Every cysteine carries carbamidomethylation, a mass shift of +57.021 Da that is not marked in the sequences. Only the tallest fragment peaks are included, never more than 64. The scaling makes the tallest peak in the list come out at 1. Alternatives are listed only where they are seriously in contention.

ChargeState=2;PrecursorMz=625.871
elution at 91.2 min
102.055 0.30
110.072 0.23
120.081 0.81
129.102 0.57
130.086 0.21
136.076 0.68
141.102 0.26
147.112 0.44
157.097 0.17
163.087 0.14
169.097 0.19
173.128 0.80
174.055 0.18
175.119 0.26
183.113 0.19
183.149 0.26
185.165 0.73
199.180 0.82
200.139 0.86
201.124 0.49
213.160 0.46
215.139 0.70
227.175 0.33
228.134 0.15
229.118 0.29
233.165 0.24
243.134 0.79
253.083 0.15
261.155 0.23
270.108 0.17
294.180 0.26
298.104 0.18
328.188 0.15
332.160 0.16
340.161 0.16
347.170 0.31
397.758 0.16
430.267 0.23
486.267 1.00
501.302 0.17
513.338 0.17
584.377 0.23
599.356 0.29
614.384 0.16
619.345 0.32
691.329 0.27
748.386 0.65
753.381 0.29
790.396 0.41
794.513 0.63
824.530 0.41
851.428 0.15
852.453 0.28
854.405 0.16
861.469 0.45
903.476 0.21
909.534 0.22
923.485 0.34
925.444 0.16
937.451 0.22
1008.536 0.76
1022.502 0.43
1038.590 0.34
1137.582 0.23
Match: VLEDPIAGPLVK, 0.99
Chemical formula: C58H99N13O17
Monoisotopic mass: 1249.7282 Da
Share of listed intensity explained: 20%
Backbone bonds with an ion: 6 of 11
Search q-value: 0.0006
Peptide ends: one end was not made by the enzyme
Assigned peaks: 147.112 y1, 513.338 y5, 584.377 y6, 794.513 y8, 397.758 y8²⁺, 909.534 y9, 1038.590 y10, 213.160 b2, 129.102 y1-H2O, 130.086 y1-NH3, 185.165 a2, 102.055 imm E

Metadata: The protein sample was treated with trypsin for digestion. The technique used to fragment the peptides was HCD.